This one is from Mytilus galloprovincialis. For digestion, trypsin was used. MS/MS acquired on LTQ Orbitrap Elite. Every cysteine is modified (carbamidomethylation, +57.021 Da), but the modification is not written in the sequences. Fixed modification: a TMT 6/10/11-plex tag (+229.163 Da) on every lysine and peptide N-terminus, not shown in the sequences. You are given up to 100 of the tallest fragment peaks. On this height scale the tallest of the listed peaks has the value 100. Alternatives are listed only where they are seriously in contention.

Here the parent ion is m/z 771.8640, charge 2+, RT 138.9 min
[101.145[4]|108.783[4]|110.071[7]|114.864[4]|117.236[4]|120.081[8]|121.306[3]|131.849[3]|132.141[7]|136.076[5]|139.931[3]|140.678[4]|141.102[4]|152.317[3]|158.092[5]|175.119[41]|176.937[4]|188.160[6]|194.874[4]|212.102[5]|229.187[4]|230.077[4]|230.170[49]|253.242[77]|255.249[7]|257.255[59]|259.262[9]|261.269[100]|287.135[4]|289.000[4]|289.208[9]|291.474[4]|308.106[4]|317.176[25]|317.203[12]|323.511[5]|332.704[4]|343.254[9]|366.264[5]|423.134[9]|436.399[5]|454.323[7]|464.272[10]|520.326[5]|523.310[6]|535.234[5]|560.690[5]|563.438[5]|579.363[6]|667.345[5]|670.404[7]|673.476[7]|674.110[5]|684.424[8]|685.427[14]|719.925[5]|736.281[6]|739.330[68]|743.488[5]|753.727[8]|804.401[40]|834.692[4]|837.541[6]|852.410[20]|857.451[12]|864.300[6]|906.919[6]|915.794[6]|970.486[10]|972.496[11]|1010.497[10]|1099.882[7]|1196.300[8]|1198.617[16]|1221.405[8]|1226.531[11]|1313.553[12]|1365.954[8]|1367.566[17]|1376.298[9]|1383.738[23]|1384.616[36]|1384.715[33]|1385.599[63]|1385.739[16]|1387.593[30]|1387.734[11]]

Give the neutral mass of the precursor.
With 1.00728 as the proton mass, (m/z − 1.00728) × 2 = 1541.713 Da.

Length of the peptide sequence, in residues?
The peptide has 10 residues.

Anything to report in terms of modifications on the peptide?
The answer is no.

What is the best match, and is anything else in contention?
SFCDLWSNER
Posterior probability: 0.95
Next best: none

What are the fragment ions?
120.08: immonium F, 158.09: y(1)-NH3, 175.12: y(1), 230.17: cleaved tag, 287.14: y(2)-NH3, 289.21: a(1), 317.20: b(1), 464.27: b(2), 739.33: b(4), 804.40: y(6), 852.41: b(5), 1226.53: y(9)

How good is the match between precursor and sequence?
m/z (calc) = 771.8641; error = -0.1 ppm.

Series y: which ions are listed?
y1, y6 and y9.